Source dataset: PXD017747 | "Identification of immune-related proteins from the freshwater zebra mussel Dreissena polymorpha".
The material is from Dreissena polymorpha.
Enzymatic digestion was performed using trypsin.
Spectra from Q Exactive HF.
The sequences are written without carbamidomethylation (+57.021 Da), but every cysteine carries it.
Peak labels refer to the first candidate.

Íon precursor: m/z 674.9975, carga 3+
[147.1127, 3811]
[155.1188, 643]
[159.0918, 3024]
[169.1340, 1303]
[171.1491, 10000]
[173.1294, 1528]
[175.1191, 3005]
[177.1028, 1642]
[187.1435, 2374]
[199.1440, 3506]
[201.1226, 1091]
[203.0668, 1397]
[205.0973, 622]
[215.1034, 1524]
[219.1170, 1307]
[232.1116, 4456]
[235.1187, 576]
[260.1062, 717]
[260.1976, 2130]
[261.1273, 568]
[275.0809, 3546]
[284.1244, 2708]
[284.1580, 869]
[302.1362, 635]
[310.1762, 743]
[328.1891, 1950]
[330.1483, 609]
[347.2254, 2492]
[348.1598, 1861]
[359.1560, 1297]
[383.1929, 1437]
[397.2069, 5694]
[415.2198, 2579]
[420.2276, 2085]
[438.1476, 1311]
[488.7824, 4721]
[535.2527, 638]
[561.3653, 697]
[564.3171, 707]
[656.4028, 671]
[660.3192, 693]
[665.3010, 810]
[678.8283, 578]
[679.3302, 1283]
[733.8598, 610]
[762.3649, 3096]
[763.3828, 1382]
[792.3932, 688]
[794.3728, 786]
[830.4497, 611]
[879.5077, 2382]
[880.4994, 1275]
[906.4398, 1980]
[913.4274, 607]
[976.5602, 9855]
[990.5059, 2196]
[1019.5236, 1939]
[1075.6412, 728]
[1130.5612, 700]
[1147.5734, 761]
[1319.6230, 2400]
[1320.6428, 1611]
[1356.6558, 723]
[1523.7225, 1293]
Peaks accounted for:
147.11 → y(1) +K
420.23 → y(3) +SW
535.25 → y(4) +D
792.39 → y(6) +KE
906.44 → y(7) +N
1019.52 → y(8) +I
1147.57 → y(9) +Q
1319.62 → y(11) +GD
660.32 → y(11)^2
733.86 → y(12)^2 +F
1523.72 → y(13) +G
762.36 → y(13)^2
199.14 → b(2) +VV
1130.56 → y(9)-NH3
383.19 → b(4)-H2O
171.15 → a(2)
284.12 → internal-VDS-H2O
302.14 → internal-VDS
359.16 → internal-DSVG
159.09 → imm W
Ranked matches:
1) VVDSVGFGDQINKEDSWK - 0.99
Modifications: none
Intensity explained: 36%
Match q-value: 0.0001
Taxon: Dreissena polymorpha
Precursor neutral mass: 2021.971 Da
Stretches of unproven order: D3-V5, G8-D9, K13-E14, S16-W17